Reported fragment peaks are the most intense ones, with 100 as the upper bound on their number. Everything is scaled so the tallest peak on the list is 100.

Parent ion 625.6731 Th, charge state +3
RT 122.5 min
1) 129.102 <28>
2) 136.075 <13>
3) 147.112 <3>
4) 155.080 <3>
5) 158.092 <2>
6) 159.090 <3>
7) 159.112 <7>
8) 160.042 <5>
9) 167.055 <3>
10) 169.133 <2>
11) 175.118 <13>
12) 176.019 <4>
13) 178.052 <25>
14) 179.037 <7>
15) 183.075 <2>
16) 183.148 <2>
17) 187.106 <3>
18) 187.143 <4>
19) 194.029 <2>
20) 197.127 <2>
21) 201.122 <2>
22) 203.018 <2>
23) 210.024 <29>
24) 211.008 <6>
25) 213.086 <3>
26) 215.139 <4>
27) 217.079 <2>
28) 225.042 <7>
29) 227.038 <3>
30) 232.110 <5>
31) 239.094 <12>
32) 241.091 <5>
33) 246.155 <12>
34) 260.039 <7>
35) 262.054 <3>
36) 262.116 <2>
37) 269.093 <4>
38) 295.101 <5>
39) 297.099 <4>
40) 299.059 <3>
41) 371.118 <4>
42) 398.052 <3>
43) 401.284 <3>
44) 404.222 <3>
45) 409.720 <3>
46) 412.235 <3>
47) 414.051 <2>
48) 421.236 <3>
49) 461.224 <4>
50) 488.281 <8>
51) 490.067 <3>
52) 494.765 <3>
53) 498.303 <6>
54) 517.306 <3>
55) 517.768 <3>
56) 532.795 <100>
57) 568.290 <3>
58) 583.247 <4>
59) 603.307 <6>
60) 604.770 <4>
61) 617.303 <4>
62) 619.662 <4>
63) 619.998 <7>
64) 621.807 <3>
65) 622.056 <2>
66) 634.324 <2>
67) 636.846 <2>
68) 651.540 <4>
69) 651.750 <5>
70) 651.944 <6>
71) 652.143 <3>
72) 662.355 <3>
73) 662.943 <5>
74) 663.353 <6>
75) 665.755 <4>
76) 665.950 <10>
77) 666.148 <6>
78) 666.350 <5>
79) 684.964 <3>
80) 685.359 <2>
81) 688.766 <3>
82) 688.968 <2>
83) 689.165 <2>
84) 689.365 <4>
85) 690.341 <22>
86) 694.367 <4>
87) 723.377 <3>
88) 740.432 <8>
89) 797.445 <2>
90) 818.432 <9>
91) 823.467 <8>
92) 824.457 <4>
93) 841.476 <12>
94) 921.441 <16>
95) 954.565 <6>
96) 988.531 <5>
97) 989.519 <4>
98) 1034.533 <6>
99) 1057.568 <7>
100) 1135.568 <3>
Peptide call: RILDELTLCKSDLEAR
Match confidence: 0.99
Alternatives: none
Modifications: none
Chemical formula: C79H139N23O27S
Theoretical neutral mass: 1873.9931 Da
Matched intensity: 29%
Bonds covered: 10 of 15
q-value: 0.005
Peak labels: 175.118 y1+, 246.155 y2+, 488.281 y4+, 603.307 y5+, 690.341 y6+, 818.432 y7+, 409.720 y7++, 921.441 y8+, 461.224 y8++, 1034.533 y9+, 517.768 y9++, 1135.568 y10+, 568.290 y10++, 498.303 b4+, 740.432 b6+, 841.476 b7+, 421.236 b7++, 954.565 b8+, 1057.568 b9+, 636.846 b11++, 694.367 b12++, 158.092 y1-NH3+, 823.467 b7-H2O+, 824.457 b7-NH3+, 412.235 b7-H2O++, 685.359 b12-H2O++, 619.662 parent-H2O+++, 619.998 parent-NH3+++

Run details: The study covers Homo sapiens and Mus musculus. Digestion enzyme: trypsin. Note that the instrument was Q Exactive.